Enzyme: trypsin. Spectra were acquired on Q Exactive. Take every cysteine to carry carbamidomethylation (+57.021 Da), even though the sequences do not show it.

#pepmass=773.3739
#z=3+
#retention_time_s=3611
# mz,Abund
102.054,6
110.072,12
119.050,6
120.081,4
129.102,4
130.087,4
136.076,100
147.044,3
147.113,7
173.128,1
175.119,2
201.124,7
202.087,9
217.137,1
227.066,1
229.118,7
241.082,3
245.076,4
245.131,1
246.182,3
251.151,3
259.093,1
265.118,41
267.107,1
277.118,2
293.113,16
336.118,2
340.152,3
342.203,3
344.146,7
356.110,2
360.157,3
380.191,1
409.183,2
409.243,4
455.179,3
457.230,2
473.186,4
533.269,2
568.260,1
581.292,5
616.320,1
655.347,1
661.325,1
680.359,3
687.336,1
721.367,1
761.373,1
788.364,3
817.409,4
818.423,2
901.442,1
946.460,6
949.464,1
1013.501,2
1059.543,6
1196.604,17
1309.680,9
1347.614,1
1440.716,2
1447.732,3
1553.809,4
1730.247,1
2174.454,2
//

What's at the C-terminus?
Lysine (K)

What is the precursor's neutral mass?
It comes to 2317.100 Da, via (m/z − 1.00728) × 3.

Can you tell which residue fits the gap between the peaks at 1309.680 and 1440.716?
The spacing comes out at 131.036. That corresponds to methionine (M), residue mass 131.040.

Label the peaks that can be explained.
147.113 y1, 246.182 y2, 409.243 y3, 581.292 y5, 680.359 y6, 817.409 y7, 946.460 y8, 1059.543 y9, 1196.604 y10, 1309.680 y11, 655.347 y11²⁺, 1440.716 y12, 1553.809 y13, 1013.501 y17²⁺, 293.113 b2, 129.102 y1-H2O, 130.087 y1-NH3, 265.118 a2, 201.124 internal-DL-CO, 217.137 internal-IM-CO, 227.066 internal-ED-H2O, 229.118 internal-DL, 241.082 internal-EE-H2O, 245.076 internal-ED, 245.131 internal-IM, 251.151 internal-LH, 259.093 internal-EE, 267.107 internal-EH, 336.118 internal-GDY, 342.203 internal-LDI, 344.146 internal-DLD, 360.157 internal-DIM, 380.191 internal-HLE, 409.183 internal-HVGD, 457.230 internal-DLDI, 473.186 internal-EDLD, 102.054 immonium E, 110.072 immonium H, 136.076 immonium Y

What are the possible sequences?
YEEDLDIMLHLEHVGDYVK
Reliability: confident

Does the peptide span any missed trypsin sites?
No site was missed.